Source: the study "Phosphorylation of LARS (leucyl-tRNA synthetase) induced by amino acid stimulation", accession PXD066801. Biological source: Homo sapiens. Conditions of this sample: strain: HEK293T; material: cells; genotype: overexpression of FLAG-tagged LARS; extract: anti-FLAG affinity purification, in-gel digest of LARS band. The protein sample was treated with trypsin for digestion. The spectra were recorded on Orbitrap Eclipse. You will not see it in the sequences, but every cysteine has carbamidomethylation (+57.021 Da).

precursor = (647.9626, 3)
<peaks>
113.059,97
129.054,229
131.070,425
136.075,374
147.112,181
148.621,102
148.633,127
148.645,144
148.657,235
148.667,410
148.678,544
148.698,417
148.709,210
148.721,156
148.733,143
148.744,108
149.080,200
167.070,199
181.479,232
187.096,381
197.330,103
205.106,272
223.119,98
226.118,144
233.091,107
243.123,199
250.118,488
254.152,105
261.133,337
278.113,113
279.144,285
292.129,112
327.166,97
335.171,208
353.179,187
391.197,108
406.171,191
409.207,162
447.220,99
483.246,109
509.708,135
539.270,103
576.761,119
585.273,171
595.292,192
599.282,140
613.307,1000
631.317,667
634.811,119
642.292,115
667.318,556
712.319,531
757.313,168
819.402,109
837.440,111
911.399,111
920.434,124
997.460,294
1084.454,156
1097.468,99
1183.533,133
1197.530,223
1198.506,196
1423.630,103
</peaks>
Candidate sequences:
* NYGAIPQTWEDPGHNDK (confident, 99%)
PTMs: none; Mass error: +0.3 ppm; Explained intensity: 25%; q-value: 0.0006; Protein match: Inorganic pyrophosphatase (PPA1, Q15181); Residues: 93-109; Termini: one end was not made by the enzyme
Annotation: 136.075 immonium Y | 147.112 y1 | 250.118 a2 | 278.113 b2 | 292.129 int(YGA) | 327.166 int(PQT) | 406.171 b4 | 599.282 b6-NH3 | 642.292 p-NH3 3+ | 667.318 y6 | 712.319 y12 2+ | 757.313 int(PQTWED) | 911.399 y8 | 1097.468 y9 | 1198.506 y10 | 1423.630 y12